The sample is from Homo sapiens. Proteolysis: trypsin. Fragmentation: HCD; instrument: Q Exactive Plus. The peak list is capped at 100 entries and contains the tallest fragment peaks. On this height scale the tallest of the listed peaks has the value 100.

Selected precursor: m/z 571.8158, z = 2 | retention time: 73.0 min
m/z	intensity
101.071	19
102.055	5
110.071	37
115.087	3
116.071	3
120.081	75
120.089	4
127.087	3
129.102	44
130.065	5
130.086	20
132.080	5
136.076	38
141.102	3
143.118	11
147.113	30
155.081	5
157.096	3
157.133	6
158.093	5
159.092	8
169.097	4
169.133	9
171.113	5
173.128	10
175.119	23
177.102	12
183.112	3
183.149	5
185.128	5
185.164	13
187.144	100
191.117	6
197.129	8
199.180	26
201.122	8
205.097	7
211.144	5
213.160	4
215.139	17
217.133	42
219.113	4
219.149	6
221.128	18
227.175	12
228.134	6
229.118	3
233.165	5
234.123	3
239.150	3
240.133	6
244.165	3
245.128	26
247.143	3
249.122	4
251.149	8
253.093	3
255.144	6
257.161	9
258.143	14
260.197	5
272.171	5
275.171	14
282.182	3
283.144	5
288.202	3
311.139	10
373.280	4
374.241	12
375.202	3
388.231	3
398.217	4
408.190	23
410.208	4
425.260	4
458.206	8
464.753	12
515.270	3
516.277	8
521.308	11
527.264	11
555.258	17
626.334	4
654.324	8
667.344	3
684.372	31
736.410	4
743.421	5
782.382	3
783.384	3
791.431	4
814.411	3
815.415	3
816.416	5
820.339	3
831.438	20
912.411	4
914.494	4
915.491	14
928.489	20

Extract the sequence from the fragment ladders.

The neutral mass of the precursor (m/z 571.8158, 2+) is 1141.617 Da.

y ions: C-terminus first, starting mass water plus a proton (19.018):
y1 147.113: +128.095 = K
y2 275.171: +128.058 = Q
y3 374.241: +99.070 = V
y4 521.308: +147.067 = F
y5 684.372: +163.064 = Y
y6 831.438: +147.066 = F
y7 928.489: +97.051 = P
The last y ion falls 214.14 short of MH+, which corresponds to a gap that fits L/I + T (order open)

Partial sequence: [gap 214.14]PFYFVQK.

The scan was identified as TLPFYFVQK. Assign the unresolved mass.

214.14 Da is TL, whose residues add up to 214.132.
Peptide mass: 1141.617 Da (calculated).

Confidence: 99%
Ions assigned:
- a2, 187.144
- imm F, 120.081
- y1-H2O, 129.102
- imm Y, 136.076
- y5, 684.372
- y1, 147.113
- internal PFY, 408.190
- y1-NH3, 130.086
- y6, 831.438
- y7, 928.489
- imm Q, 101.071
- b2, 215.139
- internal PFYF, 555.258
- y2-NH3, 258.143
- y2, 275.171
- y7(2+), 464.753
- y3, 374.241
- y4, 521.308
- y2-H2O, 257.161
- b2-H2O, 197.129
- internal PFYFV, 654.324
- internal FYF, 458.206
- internal YFV, 410.208
- y5-NH3, 667.344
- internal PFYFVQ, 782.382
- internal FVQ, 375.202
- y6-NH3, 814.411